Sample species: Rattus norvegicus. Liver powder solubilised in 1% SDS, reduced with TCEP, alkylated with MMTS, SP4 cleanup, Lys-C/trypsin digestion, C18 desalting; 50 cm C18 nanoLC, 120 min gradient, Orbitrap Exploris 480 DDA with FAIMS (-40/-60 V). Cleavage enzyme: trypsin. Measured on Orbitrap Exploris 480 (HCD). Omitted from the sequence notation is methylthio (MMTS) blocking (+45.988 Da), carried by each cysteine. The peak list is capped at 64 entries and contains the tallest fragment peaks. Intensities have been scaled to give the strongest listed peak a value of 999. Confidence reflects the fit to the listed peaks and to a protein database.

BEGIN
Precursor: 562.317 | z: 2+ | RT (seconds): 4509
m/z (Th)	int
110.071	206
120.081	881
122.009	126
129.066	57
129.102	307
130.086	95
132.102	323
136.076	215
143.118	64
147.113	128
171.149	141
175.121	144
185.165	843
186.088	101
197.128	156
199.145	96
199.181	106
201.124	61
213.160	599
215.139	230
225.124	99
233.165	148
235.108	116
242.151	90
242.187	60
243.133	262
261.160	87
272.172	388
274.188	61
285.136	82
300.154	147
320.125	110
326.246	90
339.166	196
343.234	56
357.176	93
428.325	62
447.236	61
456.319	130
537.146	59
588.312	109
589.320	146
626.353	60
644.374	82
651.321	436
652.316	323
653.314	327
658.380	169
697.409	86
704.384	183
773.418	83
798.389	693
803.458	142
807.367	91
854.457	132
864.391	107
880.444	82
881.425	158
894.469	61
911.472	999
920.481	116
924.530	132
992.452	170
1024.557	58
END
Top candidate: VILFSNQFR
Estimated confidence: 0.99
Modified residues: none | Chemical formula: C53H82N14O13 | Explained intensity: 39% | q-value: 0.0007 | Stretches of unproven order: S5-F8
Fragment matches: immonium F (120.081); y1 (175.121); a2 (185.165); b2 (213.160); b3 (326.246); y7-18^2 (447.236); y5 (651.321); y6 (798.389); y7 (911.472); y8 (1024.557)